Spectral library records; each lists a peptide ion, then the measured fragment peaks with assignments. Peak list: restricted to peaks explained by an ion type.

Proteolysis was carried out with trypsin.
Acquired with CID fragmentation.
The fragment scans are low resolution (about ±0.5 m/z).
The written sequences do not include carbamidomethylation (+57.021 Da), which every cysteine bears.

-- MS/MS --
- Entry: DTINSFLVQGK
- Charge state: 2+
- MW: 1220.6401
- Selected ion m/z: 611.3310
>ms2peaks
204.2 (11) [y2] 217.1 (6) [b2] 312.2 (28) [b3-H2O] 314.3 (11) [y3-H2O] 315.2 (18) [y3-NH3] 332.3 (39) [y3]
431.3 (55) [y4] 444.2 (12) [b4] 531.2 (14) [b5] 660.4 (15) [b6-H2O] 678.4 (10) [b6] 691.4 (51) [y6]
692.4 (8) [y6 M+1] 760.5 (9) [y7-H2O] 773.3 (18) [b7-H2O] 778.4 (68) [y7] 779.5 (11) [y7 M+1] 791.4 (17) [b7]
792.5 (7) [b7 M+1] 872.4 (23) [b8-H2O] 874.5 (21) [y8-H2O] 875.5 (25) [y8-NH3] 890.5 (27) [b8] 891.6 (11) [b8 M+1]
892.5 (100) [y8] 893.5 (23) [y8 M+1] 988.6 (7) [y9-NH3] 1000.5 (7) [b9-H2O] 1005.5 (17) [y9] 1018.5 (21) [b9]
How sure: 99%